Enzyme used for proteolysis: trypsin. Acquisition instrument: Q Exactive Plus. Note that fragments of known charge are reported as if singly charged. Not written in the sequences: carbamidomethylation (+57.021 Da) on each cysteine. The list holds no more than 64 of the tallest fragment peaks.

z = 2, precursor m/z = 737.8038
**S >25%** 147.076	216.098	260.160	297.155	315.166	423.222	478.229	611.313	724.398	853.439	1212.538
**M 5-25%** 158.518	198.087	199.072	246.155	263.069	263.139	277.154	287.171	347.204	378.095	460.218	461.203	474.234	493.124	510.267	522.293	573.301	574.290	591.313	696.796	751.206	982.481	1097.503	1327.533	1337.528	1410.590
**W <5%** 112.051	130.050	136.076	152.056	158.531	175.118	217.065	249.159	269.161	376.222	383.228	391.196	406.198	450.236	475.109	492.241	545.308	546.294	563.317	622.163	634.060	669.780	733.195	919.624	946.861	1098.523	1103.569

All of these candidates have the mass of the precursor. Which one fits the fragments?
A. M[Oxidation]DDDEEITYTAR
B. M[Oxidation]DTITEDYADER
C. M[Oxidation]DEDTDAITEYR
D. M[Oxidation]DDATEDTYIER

Answer: A
Counting the matched b and y ions gives 15 for A, 3 for B, 3 for C and 5 for D.

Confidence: very high, 99%
Assignments: y1 175.118; y2 246.155; y3 347.204; y4 510.267; y5 611.313; y6 724.398; y7 853.439; y8 982.481; y9 1097.503; y10 1212.538; b2 263.069; b3 378.095; b4 493.124; b5 622.163; b6 751.206; b2-CH4SO 199.072; b4-H2O 475.109; b6-H2O 733.195; Y immonium 136.076